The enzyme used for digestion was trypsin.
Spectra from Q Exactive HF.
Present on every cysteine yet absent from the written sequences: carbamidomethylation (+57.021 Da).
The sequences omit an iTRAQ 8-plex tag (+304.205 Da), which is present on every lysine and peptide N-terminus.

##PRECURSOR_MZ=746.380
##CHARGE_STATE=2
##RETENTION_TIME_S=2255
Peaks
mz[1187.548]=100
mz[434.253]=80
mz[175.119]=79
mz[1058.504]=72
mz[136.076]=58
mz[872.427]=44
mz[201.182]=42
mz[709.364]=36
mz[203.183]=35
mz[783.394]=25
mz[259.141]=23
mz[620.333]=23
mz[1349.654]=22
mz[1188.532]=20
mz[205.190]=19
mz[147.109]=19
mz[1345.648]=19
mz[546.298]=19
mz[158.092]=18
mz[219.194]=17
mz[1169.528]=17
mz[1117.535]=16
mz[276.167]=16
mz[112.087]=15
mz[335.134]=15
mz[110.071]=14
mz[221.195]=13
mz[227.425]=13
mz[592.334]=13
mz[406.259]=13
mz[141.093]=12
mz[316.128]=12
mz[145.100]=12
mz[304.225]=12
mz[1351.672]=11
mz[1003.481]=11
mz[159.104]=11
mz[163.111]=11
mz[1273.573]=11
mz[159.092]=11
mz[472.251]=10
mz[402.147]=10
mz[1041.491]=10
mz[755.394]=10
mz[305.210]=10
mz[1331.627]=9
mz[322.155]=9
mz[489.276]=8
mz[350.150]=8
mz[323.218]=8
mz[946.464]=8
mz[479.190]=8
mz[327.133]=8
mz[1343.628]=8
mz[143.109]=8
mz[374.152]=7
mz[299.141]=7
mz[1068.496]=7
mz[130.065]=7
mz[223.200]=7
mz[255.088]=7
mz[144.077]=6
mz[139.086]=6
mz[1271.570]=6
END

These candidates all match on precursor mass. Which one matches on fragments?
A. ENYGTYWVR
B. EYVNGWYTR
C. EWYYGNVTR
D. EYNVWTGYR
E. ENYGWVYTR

Best fit: C
Match counts for b and y ions: 3 for A, 4 for B, 13 for C, 3 for D and 4 for E.

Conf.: 0.99
Peak annotations:
112.087,immonium R-NH3
136.076,immonium Y
158.092,y1-NH3
159.092,immonium W
175.119,y1
259.141,y2-NH3
276.167,y2
299.141,internal YY-CO
305.210,cleaved tag
322.155,internal WY-CO
327.133,internal YY
335.134,internal YGN
350.150,internal WY
406.259,a1
434.253,b1
472.251,y4-NH3
489.276,y4
546.298,y5
592.334,a2
620.333,b2
709.364,y6
755.394,a3
783.394,b3
872.427,y7
946.464,b4
1003.481,b5
1041.491,y8-NH3
1058.504,y8
1117.535,b6